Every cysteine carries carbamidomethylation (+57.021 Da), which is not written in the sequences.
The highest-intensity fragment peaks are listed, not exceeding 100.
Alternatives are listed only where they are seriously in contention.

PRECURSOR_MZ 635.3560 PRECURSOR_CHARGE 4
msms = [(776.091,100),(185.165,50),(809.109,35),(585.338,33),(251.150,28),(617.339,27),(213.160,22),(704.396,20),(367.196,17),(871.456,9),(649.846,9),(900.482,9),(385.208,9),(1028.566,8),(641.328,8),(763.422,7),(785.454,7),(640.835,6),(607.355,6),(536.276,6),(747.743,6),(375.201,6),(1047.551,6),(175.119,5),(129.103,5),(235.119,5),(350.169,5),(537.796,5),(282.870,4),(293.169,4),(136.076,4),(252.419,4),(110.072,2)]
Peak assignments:
| m/z | ion |
|---|---|
| 776.091 | y20+++ |
| 185.165 | a2 |
| 809.109 | y21+++ |
| 585.338 | y5 |
| 213.160 | b2 |
| 900.482 | y8 |
| 785.454 | y7 |
| 375.201 | y3 |
| 175.119 | y1 |
| 293.169 | y5++ |
Assignment: IVSEEGRKQQNKLKDLSPIAER
Match probability: 90%
Next best: none
Modified residues: none
Chemical formula: C108H188N34O36
Monoisotopic mass: 2537.3925 Da
Mass error: +0.9 ppm
Measured neutral mass: 2537.395 Da

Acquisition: Taxon: Homo sapiens. Protein digestion was performed with trypsin. Which fragmentation method? HCD.